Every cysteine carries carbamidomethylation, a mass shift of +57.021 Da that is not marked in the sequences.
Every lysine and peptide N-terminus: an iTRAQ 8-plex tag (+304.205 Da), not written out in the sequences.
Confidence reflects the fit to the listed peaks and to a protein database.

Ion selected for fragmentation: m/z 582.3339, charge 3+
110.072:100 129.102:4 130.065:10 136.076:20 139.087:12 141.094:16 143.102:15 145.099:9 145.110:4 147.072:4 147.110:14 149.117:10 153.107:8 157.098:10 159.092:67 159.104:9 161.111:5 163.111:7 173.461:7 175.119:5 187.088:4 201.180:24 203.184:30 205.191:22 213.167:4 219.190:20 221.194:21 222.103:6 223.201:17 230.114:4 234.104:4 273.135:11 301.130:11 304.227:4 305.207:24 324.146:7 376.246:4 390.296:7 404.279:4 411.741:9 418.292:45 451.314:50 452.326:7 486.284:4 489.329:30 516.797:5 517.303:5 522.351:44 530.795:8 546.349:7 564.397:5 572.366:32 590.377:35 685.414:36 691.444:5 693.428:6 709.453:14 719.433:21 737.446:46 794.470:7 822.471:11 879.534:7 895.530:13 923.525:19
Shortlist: {"LATFWHYAK": "99%"}
Mods: only the fixed ones
Theoretical neutral mass: 1743.9922 Da
Explained intensity: 60%
Bonds covered: 8 of 8
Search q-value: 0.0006
Residues the ladder does not order: none
Marked peaks: 451.314 [y1 +K]; 522.351 [y2 +A]; 685.414 [y3 +Y]; 822.471 [y4 +H]; 411.741 [y4 2+]; 418.292 [b1 +L]; 489.329 [b2 +A]; 590.377 [b3 +T]; 737.446 [b4 +F]; 923.525 [b5 +W]; 530.795 [b6 2+ +H]; 572.366 [b3-H2O]; 719.433 [b4-H2O]; 390.296 [a1]; 709.453 [a4]; 895.530 [a5]; 301.130 [int. HY]; 324.146 [int. WH]; 110.072 [imm H]; 136.076 [imm Y]; 159.092 [imm W]

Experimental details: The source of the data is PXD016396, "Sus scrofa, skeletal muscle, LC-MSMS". The sample was taken from Sus scrofa domesticus. Conditions of this sample: run type: fraction series; strain: Duroc x Landrace x Large White crossbred; material: longissimus dorsi skeletal muscle; multiplexed diets: control (1.31% lysine), lysine deficiency (0.83% lysine), lysine rescue, pooled reference; fraction: 14. The protease here was trypsin. These are HCD spectra acquired on Orbitrap Fusion.